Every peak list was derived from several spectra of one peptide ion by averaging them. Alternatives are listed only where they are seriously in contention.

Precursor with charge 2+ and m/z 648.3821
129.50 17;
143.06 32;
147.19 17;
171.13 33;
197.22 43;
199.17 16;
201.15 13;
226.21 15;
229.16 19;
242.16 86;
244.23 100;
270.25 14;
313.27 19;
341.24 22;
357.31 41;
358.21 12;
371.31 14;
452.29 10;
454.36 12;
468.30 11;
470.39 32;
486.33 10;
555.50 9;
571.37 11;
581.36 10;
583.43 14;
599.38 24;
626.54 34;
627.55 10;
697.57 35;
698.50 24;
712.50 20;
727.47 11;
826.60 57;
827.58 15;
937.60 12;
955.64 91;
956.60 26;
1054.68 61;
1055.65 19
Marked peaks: 143.06 -> b2+, 147.19 -> y1+, 226.21 -> y2-H2O+, 242.16 -> b3+, 244.23 -> y2+, 313.27 -> a4+, 341.24 -> b4+, 357.31 -> y3+, 358.21 -> y3+ iso1, 452.29 -> b5-H2O+, 470.39 -> y4+, 571.37 -> a6+, 581.36 -> b6-H2O+, 599.38 -> b6+, 626.54 -> y6+, 627.55 -> y6+ iso1, 697.57 -> y7+, 727.47 -> b8+, 826.60 -> y8+, 827.58 -> y8+ iso1, 937.60 -> y9-H2O+, 955.64 -> y9+, 956.60 -> y9+ iso1, 1054.68 -> y10+, 1055.65 -> y10+ iso1
Hits:
1. AAVVEEAGVLLPK | 0.99
Mods: none; Chemical formula: C59H102N14O18; Share of listed intensity explained: 75%; Stretches of unproven order: none

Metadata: The sample was prepared from Zea mays. These are HCD spectra. Fragment masses are of low resolution, good to about 0.5 m/z.